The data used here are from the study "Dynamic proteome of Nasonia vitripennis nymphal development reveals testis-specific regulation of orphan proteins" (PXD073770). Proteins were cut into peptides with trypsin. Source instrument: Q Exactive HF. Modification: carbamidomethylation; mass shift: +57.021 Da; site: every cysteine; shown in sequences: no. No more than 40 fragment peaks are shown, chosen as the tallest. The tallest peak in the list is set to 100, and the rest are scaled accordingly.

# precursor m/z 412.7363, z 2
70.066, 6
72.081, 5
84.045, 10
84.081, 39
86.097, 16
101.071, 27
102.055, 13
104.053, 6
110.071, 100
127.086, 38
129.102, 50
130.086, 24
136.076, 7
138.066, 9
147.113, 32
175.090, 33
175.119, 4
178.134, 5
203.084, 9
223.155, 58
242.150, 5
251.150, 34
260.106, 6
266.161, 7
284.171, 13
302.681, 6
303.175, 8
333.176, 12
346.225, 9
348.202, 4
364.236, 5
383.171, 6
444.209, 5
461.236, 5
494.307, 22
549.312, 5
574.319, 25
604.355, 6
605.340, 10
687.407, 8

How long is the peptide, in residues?
Residues: 7.

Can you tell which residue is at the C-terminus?
Lysine, i.e. K.

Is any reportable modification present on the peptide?
None.

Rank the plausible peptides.
1. HILQGEK | very strong

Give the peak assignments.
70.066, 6 ?
72.081, 5 ?
84.045, 10 immonium E-H2O
84.081, 39 immonium K-NH3
86.097, 16 immonium L/I
101.071, 27 immonium Q
102.055, 13 immonium E
104.053, 6 ?
110.071, 100 immonium H
127.086, 38 ?
129.102, 50 y1-H2O
130.086, 24 y1-NH3
136.076, 7 ?
138.066, 9 ?
147.113, 32 y1
175.090, 33 ?
175.119, 4 ?
178.134, 5 ?
203.084, 9 ?
223.155, 58 a2
242.150, 5 int(LQ)
251.150, 34 b2
260.106, 6 ?
266.161, 7 ?
284.171, 13 ?
302.681, 6 ?
303.175, 8 ?
333.176, 12 y3
346.225, 9 b3-H2O
348.202, 4 ?
364.236, 5 b3
383.171, 6 ?
444.209, 5 y4-NH3
461.236, 5 y4
494.307, 22 ?
549.312, 5 b5
574.319, 25 y5
604.355, 6 ?
605.340, 10 ?
687.407, 8 y6

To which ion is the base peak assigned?
The peak at m/z 110.071 is assigned to immonium H, which represents the immonium ion of histidine.

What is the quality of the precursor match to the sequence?
The calculated m/z comes out at 412.7349, for an error of +3.4 ppm.

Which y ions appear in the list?
y1, y3, y4, y5 and y6.

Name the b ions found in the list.
b2, b3 and b5.